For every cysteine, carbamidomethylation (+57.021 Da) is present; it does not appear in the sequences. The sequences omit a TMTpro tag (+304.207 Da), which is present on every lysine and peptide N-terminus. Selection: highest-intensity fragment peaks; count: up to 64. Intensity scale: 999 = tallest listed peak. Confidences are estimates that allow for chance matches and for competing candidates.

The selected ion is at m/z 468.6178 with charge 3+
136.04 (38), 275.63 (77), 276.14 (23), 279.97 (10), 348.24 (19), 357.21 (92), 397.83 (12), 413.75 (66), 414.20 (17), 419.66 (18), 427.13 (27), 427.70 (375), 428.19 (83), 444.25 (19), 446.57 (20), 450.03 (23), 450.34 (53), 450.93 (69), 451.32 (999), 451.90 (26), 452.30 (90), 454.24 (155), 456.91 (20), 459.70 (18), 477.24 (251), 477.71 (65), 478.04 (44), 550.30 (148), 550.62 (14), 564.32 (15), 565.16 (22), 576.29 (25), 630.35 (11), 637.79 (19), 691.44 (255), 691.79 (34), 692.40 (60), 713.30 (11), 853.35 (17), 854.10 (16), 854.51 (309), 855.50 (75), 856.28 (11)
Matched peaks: 451.32 [y(1) +K], 550.30 [y(2) +V], 275.63 [y(2)^2], 357.21 [y(3)^2 +Y], 576.29 [b(3) +ASI], 691.44 [b(4) +D], 854.51 [b(5) +Y], 427.70 [b(5)^2], 477.24 [b(6)^2 +V], 136.04 [imm Y], 855.50 [b(5) 13C]
Putative IDs: {"ASIDYVK": "98%"}
Bonds covered: 4 of 6
Protein match: Aminopeptidase Y (Arg, Lys, Leu preference) (KY5_6276c, A0A291QII5)
Residues: 80-86
Precursor neutral mass: 1402.832 Da
Order taken from the database: A1-I3

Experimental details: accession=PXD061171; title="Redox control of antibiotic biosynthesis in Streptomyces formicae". Species sampled: Streptomyces formicae. Sample conditions: material: whole-cell biomass; medium: SFM agar; time: 5 days growth. The protease used was trypsin. Fragmentation was carried out by CID, with Orbitrap Eclipse as the instrument. Expect fragment mass errors of up to 0.5 m/z.